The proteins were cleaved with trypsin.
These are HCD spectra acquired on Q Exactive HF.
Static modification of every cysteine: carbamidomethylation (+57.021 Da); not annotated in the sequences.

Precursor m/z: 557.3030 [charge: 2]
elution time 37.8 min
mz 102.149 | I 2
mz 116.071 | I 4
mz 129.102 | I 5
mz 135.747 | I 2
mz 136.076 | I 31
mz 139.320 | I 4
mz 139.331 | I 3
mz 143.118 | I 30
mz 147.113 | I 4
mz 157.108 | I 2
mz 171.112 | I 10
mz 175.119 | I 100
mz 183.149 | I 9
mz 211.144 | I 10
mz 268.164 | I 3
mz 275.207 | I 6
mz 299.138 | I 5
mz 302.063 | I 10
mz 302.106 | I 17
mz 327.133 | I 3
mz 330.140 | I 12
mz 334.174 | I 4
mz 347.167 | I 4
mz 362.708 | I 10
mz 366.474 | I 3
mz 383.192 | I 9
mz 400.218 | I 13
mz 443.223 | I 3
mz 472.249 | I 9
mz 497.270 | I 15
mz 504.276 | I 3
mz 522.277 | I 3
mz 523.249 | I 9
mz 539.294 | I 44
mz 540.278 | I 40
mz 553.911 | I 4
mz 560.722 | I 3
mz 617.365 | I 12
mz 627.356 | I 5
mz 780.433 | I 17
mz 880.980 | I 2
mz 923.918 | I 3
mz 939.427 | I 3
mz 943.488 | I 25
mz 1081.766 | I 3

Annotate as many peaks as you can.
129.102 = y1-H2O, 136.076 = immonium Y, 143.118 = a2, 147.113 = y1, 171.112 = b2, 275.207 = y2, 334.174 = b3, 472.249 = y7++, 504.276 = y4, 617.365 = y5, 780.433 = y6, 943.488 = y7

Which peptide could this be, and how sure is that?
AVYYLNDKK
Confidence: 99%

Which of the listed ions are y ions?
y1, y2, y4, y5, y6 and y7.